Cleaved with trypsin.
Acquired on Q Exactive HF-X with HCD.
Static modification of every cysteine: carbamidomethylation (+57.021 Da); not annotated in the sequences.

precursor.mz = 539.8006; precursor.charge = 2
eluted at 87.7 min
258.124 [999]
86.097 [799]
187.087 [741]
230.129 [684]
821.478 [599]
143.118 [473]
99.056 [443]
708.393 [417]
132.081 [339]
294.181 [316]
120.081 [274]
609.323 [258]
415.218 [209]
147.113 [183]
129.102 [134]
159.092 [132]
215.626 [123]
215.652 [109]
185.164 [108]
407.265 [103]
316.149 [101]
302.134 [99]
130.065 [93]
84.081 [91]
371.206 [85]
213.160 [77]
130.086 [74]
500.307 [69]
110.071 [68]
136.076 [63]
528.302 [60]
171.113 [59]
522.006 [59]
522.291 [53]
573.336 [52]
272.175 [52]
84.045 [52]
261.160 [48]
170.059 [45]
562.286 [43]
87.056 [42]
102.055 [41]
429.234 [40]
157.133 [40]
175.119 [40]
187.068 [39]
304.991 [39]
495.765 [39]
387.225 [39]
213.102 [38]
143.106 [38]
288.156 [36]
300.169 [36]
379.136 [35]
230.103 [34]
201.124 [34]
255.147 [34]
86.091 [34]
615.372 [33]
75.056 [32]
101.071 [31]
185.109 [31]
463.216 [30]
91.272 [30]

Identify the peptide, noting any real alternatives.
AWLVSDIFK
Confidence: 0.99

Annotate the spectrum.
[(84.08, "imm(K-NH3)"), (86.10, "imm(L/I)"), (120.08, "imm(F)"), (129.10, "y1-H2O"), (130.09, "y1-NH3"), (147.11, "y1"), (159.09, "imm(W)"), (185.16, "internal-LV-CO"), (213.16, "internal-LV"), (230.13, "a2"), (258.12, "b2"), (261.16, "internal-IF"), (272.18, "internal-WL-CO"), (294.18, "y2"), (300.17, "internal-WL"), (302.13, "internal-VSD"), (316.15, "internal-SDI"), (371.21, "b3"), (407.27, "y3"), (415.22, "internal-LVSD"), (463.22, "internal-SDIF"), (495.77, "y8-NH3²⁺"), (522.29, "y4"), (609.32, "y5"), (708.39, "y6"), (821.48, "y7")]

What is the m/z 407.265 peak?
m/z 407.265 is labelled y3, which refers to the last 3 residues (IFK), charge 1+.

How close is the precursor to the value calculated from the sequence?
Calculation gives m/z 539.8002, hence an error of +0.7 ppm.